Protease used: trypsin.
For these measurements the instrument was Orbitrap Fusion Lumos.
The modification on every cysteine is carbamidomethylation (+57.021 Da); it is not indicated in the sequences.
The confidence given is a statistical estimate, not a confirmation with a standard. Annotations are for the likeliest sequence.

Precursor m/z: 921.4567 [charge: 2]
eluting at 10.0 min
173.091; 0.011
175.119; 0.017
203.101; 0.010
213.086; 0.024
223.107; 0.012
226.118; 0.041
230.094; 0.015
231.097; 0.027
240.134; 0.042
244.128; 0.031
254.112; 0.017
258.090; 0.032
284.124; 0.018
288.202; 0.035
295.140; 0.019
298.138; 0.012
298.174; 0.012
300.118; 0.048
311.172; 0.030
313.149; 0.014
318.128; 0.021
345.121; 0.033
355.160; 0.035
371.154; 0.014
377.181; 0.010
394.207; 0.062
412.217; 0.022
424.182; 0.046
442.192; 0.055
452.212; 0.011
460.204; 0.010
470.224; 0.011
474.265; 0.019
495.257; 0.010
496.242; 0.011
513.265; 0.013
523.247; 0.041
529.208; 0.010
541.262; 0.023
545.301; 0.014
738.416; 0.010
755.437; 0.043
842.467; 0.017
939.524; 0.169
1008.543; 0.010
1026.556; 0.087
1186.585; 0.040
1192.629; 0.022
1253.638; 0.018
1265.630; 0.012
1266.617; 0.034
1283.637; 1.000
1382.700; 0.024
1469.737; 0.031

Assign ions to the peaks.
- 175.119: y1 +R
- 288.202: y2 +I
- 474.265: y4 +GE
- 545.301: y5 +A
- 755.437: y7 +PL
- 842.467: y8 +S
- 939.524: y9 +P
- 1026.556: y10 +S
- 1186.585: y11 +C
- 1283.637: y12 +P
- 1382.700: y13 +V
- 1469.737: y14 +S
- 244.128: b3 +AAT
- 460.204: b5 +ES
- 738.416: y7-NH3
- 1008.543: y10-H2O
- 1265.630: y12-H2O
- 1266.617: y12-NH3
- 226.118: b3-H2O
- 355.160: b4-H2O
- 442.192: b5-H2O
- 541.262: b6-H2O
- 173.091: int(AT)
- 203.101: int(TE-CO)
- 213.086: int(TE-H2O)
- 230.094: int(PC-CO)
- 231.097: int(TE)
- 258.090: int(PC)
- 298.174: int(SPL)
- 300.118: int(TES-H2O)
- 318.128: int(TES)
- 345.121: int(PCS)
- 529.208: int(PCSPS)

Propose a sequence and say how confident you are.
AATESVPCSPSPLAGEIR (99%)

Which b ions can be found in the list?
b3 and b5.

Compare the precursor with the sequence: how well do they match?
Theoretical m/z 921.4567; mass error 0.0 ppm.

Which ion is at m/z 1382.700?
Assignment for m/z 1382.700: y13, i.e. the last 13 residues (VPCSPSPLAGEIR), charge 1+.

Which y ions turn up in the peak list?
y1, y2, y4, y5, y7, y8, y9, y10, y11, y12, y13 and y14.